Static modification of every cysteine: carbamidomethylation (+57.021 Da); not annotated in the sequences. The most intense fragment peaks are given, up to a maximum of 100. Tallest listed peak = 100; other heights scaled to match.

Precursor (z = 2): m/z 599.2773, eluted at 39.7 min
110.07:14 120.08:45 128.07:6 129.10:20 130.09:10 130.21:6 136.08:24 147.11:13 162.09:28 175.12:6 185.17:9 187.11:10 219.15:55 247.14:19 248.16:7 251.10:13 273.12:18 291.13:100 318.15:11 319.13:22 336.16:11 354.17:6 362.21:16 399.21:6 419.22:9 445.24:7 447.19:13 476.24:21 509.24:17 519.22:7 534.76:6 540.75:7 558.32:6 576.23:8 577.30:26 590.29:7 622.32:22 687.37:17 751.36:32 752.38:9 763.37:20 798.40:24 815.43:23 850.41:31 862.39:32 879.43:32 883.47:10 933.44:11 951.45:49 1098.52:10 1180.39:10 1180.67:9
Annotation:
m/z 147.11: y1
m/z 248.16: y2
m/z 362.21: y3
m/z 509.24: y4
m/z 622.32: y5
m/z 751.36: y6
m/z 879.43: y7
m/z 319.13: b2
m/z 447.19: b3
m/z 576.23: b4
m/z 129.10: y1-18
m/z 130.09: y1-17
m/z 445.24: y4-64
m/z 687.37: y6-64
m/z 815.43: y7-64
m/z 862.39: y7-17
m/z 128.07: a1
m/z 291.13: a2
m/z 136.08: immonium Y
Likeliest peptide: [+26.0157]-EYQELM[+15.9949]NTK
Estimated confidence: very likely, 90%
Mods: an acetaldehyde adduct on the N-terminus and oxidation on M6
Theoretical neutral mass: 1196.5383 Da
Mass error: +1.4 ppm
Protein: Keratin, type II cytoskeletal 5 (KRT5, P13647)
Protein positions: 452-460
Observed mass: 1196.540 Da
Order not shown by the fragments: E1-Y2

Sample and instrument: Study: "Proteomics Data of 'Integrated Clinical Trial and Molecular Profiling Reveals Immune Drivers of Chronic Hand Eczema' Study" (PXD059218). Species of origin: Homo sapiens. Digest: trypsin. The fragmentation method was HCD, and the measurements were made on Orbitrap Exploris 480.